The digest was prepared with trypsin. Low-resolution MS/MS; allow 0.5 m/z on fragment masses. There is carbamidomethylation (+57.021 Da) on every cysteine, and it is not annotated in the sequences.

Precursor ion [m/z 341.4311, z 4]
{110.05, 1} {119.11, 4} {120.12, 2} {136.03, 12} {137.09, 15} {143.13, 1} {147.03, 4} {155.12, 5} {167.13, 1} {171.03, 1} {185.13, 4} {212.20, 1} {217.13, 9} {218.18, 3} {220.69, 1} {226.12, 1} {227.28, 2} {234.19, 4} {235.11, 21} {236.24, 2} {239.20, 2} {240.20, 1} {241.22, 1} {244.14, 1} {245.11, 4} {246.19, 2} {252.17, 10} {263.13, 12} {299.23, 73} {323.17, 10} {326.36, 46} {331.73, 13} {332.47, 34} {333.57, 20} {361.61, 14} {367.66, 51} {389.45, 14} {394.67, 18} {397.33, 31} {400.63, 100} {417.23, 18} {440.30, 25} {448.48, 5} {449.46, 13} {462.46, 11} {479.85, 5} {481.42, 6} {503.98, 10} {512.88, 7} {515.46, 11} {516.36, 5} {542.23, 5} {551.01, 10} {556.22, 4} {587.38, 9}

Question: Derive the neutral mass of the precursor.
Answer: 1361.695 Da, calculated as (m/z − 1.00728) × 4.

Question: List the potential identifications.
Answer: YVAAHHPFTSPK(+8)
Posterior probability: 0.99
Other possibilities: none close

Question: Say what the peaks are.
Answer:
* 136.03 = immonium Y
* 137.09 = y1-H2O
* 155.12 = y1
* 234.19 = y2-H2O
* 235.11 = a2 or y2-NH3
* 245.11 = b2-H2O
* 252.17 = y2
* 263.13 = b2
* 367.66 = y10+++
* 400.63 = y11+++
* 440.30 = y4
* 462.46 = b8++
* 479.85 = y8++
* 503.98 = b9-H2O++
* 512.88 = b9++
* 515.46 = y9++
* 542.23 = b5
* 551.01 = y10++
* 556.22 = b10++
* 587.38 = y5

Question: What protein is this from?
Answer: Aspartate--tRNA ligase (aspS, A6QHH2), residues 447 to 458.

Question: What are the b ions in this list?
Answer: b2, b5, b8, b9 and b10.